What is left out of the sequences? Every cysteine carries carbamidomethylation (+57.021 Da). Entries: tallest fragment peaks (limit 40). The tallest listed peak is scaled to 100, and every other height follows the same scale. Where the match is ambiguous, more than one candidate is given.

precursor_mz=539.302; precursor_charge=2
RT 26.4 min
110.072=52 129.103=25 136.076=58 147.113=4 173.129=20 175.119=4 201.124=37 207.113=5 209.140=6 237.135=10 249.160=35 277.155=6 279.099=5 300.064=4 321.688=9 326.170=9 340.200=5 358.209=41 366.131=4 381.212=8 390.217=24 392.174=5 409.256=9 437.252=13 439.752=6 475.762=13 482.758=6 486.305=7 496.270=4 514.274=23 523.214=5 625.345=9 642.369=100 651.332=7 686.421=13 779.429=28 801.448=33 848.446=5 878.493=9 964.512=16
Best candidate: IYDSLKPGGK - very high
Monoisotopic mass: 1076.5866 Da
Matched intensity: 37%
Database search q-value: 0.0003
Source protein: Methyltransferase domain protein (CD630_17590, Q186W9)
Protein positions: 156-165
Measured neutral mass: 1076.589 Da
Residues whose order the peaks leave open: S4-L5, P7-G9
Labelled peaks:
m/z 129.103: y(1)-H2O
m/z 136.076: imm Y
m/z 147.113: y(1)
m/z 249.160: a(2)
m/z 277.155: b(2)
m/z 340.200: y(4)-H2O
m/z 358.209: y(4)
m/z 366.131: internal-YDS
m/z 482.758: y(9)++
m/z 486.305: y(5)
m/z 686.421: y(7)
m/z 801.448: y(8)
m/z 964.512: y(9)

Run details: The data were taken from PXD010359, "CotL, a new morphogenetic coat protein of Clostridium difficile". Material from Clostridioides difficile 630 was analysed. Sample conditions: strain: 630; material: spores; extract: total spore proteins, urea 8 M. Proteolytic enzyme: trypsin. Recorded with HCD fragmentation (instrument: Q Exactive HF).